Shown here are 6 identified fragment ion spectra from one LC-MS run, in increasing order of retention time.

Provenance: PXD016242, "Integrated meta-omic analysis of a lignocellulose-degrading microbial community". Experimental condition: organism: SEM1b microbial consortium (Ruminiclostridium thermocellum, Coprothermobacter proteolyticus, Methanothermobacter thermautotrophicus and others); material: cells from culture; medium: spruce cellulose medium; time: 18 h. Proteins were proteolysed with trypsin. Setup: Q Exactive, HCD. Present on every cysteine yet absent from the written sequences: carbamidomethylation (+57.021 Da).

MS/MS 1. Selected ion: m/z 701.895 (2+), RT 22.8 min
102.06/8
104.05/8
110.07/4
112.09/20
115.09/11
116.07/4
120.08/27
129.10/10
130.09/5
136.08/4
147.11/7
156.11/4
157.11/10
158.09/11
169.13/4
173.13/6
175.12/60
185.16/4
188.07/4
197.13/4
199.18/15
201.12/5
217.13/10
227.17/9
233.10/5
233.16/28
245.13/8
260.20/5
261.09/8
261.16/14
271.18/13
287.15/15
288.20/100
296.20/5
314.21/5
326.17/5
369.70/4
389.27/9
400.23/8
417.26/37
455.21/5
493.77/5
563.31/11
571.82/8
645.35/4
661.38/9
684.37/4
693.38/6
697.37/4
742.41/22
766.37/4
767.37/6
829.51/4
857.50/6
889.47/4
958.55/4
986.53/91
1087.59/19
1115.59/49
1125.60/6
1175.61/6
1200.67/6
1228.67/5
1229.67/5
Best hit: LFRPFPVEEIR
How sure: 99%
Calculated monoisotopic mass: 1401.7769 Da | Matched intensity: 67% | Backbone bonds with an ion: 9 of 10
Peak annotations: 102.06 [Imm-E], 112.09 [Imm-R-NH3], 120.08 [Imm-F], 157.11 [y1-H2O], 158.09 [y1-NH3], 169.13 [int. PV-CO], 175.12 [y1], 197.13 [int. PV], 217.13 [int. PF-CO], 233.16 [a2], 245.13 [int. PF], 261.16 [b2], 271.18 [y2-NH3], 288.20 [y2], 326.17 [int. PVE], 389.27 [a3], 400.23 [b3-NH3], 417.26 [b3], 455.21 [int. PVEE], 493.77 [b8++], 563.31 [y9-NH3++], 571.82 [y9++], 645.35 [y5], 661.38 [b5], 693.38 [precursor-NH3++], 742.41 [y6], 829.51 [a7], 857.50 [b7], 889.47 [y7], 1087.59 [a9], 1115.59 [b9], 1125.60 [y9-NH3], 1200.67 [a10], 1228.67 [b10], 1229.67 [b10 iso1]

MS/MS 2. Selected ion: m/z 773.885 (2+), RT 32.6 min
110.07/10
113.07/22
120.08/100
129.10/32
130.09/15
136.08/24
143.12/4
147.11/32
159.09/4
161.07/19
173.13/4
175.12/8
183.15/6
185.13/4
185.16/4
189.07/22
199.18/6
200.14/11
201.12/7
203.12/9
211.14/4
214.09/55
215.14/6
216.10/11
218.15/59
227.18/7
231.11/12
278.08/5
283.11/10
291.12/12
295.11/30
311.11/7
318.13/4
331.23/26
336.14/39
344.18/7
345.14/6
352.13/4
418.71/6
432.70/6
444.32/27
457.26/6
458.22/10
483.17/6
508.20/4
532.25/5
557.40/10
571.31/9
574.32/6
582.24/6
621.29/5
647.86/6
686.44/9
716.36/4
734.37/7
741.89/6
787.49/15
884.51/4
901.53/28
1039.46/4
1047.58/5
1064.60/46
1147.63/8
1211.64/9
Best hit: GMFM[Oxidation]YNTEILIAK
How sure: 99%
Calculated monoisotopic mass: 1545.7571 Da | Matched intensity: 75% | Backbone bonds with an ion: 11 of 12
Peak annotations: 120.08 [Imm-F], 129.10 [y1-H2O], 130.09 [y1-NH3], 136.08 [Imm-Y], 147.11 [y1], 161.07 [a2], 185.13 [int. IA], 189.07 [b2], 199.18 [int. IL-CO], 200.14 [y2-H2O], 201.12 [y2-NH3], 216.10 [int. NT], 218.15 [y2], 227.18 [int. IL], 283.11 [int. M[Oxidation]Y-CO], 295.11 [int. FM[Oxidation]], 311.11 [int. M[Oxidation]Y], 318.13 [b3-H2O], 331.23 [y3], 336.14 [b3], 344.18 [int. TEI], 345.14 [int. NTE], 444.32 [y4], 457.26 [int. TEIL], 458.22 [int. NTEI], 483.17 [b4], 508.20 [int. YNTE], 557.40 [y5], 582.24 [b5-CH4SO], 686.44 [y6], 741.89 [precursor-CH4SO++], 787.49 [y7], 884.51 [y8-NH3], 901.53 [y8], 1039.46 [b9-CH4SO], 1047.58 [y9-NH3], 1064.60 [y9], 1147.63 [y10-CH4SO], 1211.64 [y10]

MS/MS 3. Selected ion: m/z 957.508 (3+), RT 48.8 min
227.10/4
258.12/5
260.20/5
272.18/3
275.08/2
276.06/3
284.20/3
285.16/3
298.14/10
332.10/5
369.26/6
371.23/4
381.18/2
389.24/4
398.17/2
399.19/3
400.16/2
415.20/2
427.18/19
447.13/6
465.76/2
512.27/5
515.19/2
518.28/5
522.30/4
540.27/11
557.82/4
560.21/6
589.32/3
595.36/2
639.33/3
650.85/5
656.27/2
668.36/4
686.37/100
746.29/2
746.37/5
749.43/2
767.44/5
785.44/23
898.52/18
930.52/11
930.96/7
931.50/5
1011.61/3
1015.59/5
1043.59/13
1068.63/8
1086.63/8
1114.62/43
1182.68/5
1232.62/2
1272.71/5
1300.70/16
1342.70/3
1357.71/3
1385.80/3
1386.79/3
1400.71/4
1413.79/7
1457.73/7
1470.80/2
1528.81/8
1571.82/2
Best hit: VIRPEATYLAWLDCNGLLVPAEELK
How sure: 99%
Calculated monoisotopic mass: 2869.5048 Da | Matched intensity: 85% | Backbone bonds with an ion: 19 of 24
Peak annotations: 227.10 [int. PE], 258.12 [int. AW], 260.20 [y2], 275.08 [int. CN], 276.06 [int. DC], 284.20 [int. GLL], 285.16 [int. NGL], 298.14 [int. PEA], 332.10 [int. CNG], 369.26 [b3], 371.23 [y3-H2O], 389.24 [y3], 399.19 [int. PEAT], 415.20 [int. WLD], 427.18 [int. PAEE], 447.13 [int. DCNG], 465.76 [b8++], 518.28 [y4], 522.30 [b9++], 540.27 [int. PAEEL], 557.82 [b10++], 589.32 [y5], 595.36 [b5], 650.85 [b11++], 668.36 [y6-H2O], 686.37 [y6], 749.43 [b7-H2O], 767.44 [b7], 785.44 [y7], 898.52 [y8], 1011.61 [y9], 1015.59 [a9], 1043.59 [b9], 1068.63 [y10], 1086.63 [a10], 1114.62 [b10], 1182.68 [y11], 1272.71 [a11], 1300.70 [b11], 1342.70 [y12], 1385.80 [a12], 1386.79 [a12 iso1], 1413.79 [b12], 1457.73 [y13], 1528.81 [b13]

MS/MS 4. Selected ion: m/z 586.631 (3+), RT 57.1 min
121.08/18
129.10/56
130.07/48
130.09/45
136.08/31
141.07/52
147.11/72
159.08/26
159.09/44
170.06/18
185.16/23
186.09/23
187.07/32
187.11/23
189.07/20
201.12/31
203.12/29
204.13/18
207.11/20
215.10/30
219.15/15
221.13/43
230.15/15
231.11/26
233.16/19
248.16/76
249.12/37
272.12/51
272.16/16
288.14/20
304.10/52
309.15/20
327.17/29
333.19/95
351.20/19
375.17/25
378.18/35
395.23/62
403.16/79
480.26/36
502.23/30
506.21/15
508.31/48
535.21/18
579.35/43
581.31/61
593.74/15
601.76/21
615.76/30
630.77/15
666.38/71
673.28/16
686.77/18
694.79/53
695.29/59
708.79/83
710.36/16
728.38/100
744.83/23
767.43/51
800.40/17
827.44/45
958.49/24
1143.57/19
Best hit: VDGMVIGGAMVFTFWK
How sure: 99%
Calculated monoisotopic mass: 1756.8681 Da | Matched intensity: 43% | Backbone bonds with an ion: 12 of 15
Peak annotations: 129.10 [y1-H2O], 130.09 [y1-NH3], 147.11 [y1], 159.09 [Imm-W], 186.09 [int. GGA], 187.11 [a2], 215.10 [b2], 272.12 [b3], 288.14 [int. GMV], 304.10 [int. DGM], 333.19 [y2], 375.17 [a4], 378.18 [int. MVF], 403.16 [b4], 480.26 [y3], 502.23 [b5], 581.31 [y4], 710.36 [y5-H2O], 728.38 [y5], 800.40 [b9], 827.44 [y6], 958.49 [y7], 1143.57 [y10]

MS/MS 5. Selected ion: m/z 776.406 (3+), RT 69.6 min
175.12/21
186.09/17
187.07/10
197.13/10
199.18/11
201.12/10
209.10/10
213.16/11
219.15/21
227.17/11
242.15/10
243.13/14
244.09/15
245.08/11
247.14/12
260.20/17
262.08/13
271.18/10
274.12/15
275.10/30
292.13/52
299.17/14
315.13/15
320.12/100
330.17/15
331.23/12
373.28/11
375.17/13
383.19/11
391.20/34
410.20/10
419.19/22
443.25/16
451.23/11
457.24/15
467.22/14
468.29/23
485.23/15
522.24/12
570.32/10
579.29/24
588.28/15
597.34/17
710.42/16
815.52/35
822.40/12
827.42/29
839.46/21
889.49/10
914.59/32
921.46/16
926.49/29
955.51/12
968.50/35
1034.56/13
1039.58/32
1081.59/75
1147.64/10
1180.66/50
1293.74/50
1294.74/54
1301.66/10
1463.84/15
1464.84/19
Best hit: DGFVMGEGAGILILEELDHALK
How sure: 90%
Calculated monoisotopic mass: 2326.1879 Da | Matched intensity: 40% | Backbone bonds with an ion: 9 of 21
Peak annotations: 186.09 [int. GAG], 242.15 [int. AGI], 244.09 [int. GEG], 260.20 [y2], 292.13 [a3], 299.17 [int. GAGI], 315.13 [int. GEGA], 320.12 [b3], 331.23 [y3], 391.20 [a4], 419.19 [b4], 468.29 [y4], 889.49 [y17++], 1180.66 [y10], 1293.74 [y11], 1294.74 [y11 iso1], 1463.84 [y13], 1464.84 [y13 iso1]

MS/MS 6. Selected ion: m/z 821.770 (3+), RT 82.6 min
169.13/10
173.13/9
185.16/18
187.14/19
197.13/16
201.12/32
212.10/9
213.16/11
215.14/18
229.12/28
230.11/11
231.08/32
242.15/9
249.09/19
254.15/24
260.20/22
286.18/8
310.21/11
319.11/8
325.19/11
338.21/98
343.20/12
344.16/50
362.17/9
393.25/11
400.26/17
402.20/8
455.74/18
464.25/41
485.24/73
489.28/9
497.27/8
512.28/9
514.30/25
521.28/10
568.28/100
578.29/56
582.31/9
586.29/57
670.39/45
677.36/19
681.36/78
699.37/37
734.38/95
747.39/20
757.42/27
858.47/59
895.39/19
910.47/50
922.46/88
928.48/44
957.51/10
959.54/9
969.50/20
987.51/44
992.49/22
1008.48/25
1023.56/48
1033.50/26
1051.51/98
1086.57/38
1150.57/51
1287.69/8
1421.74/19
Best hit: QILMTLQTIASLVETSGVNGM[Oxidation]LK
How sure: 90%
Calculated monoisotopic mass: 2462.3124 Da | Matched intensity: 47% | Backbone bonds with an ion: 10 of 22
Peak annotations: 242.15 [b2], 260.20 [y2], 286.18 [int. TIA], 319.11 [int. NGM[Oxidation]], 325.19 [int. TLQ-H2O], 338.21 [b3-NH3], 343.20 [int. TLQ], 400.26 [y4-CH4SO], 402.20 [y8-H2O++], 464.25 [y4], 514.30 [y5-CH4SO], 578.29 [y5], 670.39 [y7-CH4SO], 677.36 [y6], 734.38 [y7], 757.42 [y8-CH4SO], 858.47 [y9-CH4SO], 922.46 [y9], 987.51 [y10-CH4SO], 1033.50 [y10-H2O], 1051.51 [y10], 1086.57 [y11-CH4SO], 1150.57 [y11], 1421.74 [y14]